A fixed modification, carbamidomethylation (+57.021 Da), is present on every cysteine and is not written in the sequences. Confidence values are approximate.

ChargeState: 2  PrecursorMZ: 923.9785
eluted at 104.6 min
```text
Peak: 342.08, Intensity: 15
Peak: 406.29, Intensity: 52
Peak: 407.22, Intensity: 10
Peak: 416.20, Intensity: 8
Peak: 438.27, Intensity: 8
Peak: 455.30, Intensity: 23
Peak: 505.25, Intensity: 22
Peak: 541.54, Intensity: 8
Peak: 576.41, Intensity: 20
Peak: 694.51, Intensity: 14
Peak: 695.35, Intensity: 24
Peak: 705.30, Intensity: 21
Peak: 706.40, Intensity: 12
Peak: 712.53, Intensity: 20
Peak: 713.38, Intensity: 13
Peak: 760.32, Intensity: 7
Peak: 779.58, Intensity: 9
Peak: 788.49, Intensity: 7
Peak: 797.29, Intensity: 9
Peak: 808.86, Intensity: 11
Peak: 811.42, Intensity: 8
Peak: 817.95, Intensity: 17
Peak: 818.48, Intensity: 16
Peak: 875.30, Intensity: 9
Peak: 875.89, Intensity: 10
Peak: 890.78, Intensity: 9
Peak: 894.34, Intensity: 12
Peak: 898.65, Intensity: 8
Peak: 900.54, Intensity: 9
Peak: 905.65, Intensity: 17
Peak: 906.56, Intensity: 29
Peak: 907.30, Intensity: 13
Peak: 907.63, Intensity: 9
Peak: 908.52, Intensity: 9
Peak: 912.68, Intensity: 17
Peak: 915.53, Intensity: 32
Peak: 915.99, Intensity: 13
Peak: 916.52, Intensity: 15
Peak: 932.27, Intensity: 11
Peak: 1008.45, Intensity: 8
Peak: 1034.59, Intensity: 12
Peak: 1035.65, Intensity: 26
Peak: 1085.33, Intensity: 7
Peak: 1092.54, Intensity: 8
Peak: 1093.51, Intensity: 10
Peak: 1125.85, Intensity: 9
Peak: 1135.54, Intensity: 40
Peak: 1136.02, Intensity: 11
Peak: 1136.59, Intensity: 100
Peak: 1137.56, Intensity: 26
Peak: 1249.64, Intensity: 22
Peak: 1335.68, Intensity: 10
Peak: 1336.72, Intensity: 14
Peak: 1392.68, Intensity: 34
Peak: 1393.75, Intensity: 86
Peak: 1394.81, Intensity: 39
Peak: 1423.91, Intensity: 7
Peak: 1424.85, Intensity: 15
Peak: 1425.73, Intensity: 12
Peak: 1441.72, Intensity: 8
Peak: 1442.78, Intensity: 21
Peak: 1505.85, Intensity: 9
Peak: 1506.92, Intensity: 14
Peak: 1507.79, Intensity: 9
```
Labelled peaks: {"342.08": "b3", "406.29": "y4", "407.22": "y4 isotope", "438.27": "b4-NH3", "455.30": "b4", "505.25": "y5", "576.41": "y6", "694.51": "b7-H2O", "695.35": "b7-NH3", "705.30": "y7", "706.40": "y7 isotope", "712.53": "b7", "818.48": "y8", "905.65": "y9", "1034.59": "y10", "1135.54": "y11", "1335.68": "y13", "1392.68": "y14", "1423.91": "b14-H2O", "1424.85": "b14-NH3", "1425.73": "b14-NH3 isotope", "1441.72": "b14", "1505.85": "y15"}
Sequences that fit:
1. VNQIGSITESIEAVGMAK, probability 0.99
Modified residues: none; Calculated monoisotopic mass: 1845.9506 Da; Matched intensity: 37%; Protein: phosphopyruvate hydratase (AB1Y20_011702, A0AB34IJ96); Location: 356-373; Protein's organism: Prymnesium parvum; Observed mass: 1845.942 Da

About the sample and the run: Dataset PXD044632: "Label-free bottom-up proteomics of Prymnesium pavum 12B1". Source species: Prymnesium parvum. Sample conditions: strain: 12B1; material: lyophilized cell pellet; extract: tryptic peptides (urea/SDS lysate). The digesting enzyme was trypsin. Fragmentation was carried out by CID, with Orbitrap Fusion as the instrument. Fragment m/z values are accurate only to about 0.5.